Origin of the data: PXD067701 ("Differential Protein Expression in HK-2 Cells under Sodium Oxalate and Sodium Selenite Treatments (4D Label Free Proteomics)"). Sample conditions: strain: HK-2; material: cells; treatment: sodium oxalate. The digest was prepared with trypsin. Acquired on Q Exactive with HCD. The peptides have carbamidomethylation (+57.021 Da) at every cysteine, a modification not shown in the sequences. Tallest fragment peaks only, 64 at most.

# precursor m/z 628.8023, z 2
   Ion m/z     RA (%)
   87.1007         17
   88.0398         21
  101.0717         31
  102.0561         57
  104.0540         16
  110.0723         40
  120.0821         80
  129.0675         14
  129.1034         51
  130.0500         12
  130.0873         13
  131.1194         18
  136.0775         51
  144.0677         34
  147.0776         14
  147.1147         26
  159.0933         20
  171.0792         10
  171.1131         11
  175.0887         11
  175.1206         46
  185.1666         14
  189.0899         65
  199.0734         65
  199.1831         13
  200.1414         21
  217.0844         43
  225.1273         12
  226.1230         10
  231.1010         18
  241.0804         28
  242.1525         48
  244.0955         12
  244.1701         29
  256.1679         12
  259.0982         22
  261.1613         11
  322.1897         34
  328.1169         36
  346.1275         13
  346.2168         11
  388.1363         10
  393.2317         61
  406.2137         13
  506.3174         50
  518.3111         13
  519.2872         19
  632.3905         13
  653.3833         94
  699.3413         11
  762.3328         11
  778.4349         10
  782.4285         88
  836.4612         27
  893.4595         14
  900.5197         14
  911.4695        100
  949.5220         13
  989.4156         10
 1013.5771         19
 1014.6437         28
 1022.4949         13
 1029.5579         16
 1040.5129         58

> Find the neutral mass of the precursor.
Result 1255.590 Da; calc: (m/z − 1.00728) × 2.

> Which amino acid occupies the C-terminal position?
Arginine (R).

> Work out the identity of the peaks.
175.1206,y_1
322.1897,y_2
393.2317,y_3
506.3174,y_4
653.3833,y_5
782.4285,y_6
911.4695,y_7
1040.5129,y_8
217.0844,b_2
346.1275,b_3
893.4595,y_7-H2O
1022.4949,y_8-H2O
199.0734,b_2-H2O
328.1169,b_3-H2O
88.0398,a_1
189.0899,a_2
231.1010,TE internal
261.1613,FL internal
388.1363,EEE internal
102.0561,imm(E)
120.0821,imm(F)

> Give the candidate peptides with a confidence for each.
DTEEEFLAFR
Reliability: 0.99

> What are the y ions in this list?
y1, y2, y3, y4, y5, y6, y7 and y8.

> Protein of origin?
Proliferation marker protein Ki-67 (MKI67, P46013), residues 1763 to 1772.

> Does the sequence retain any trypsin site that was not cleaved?
No.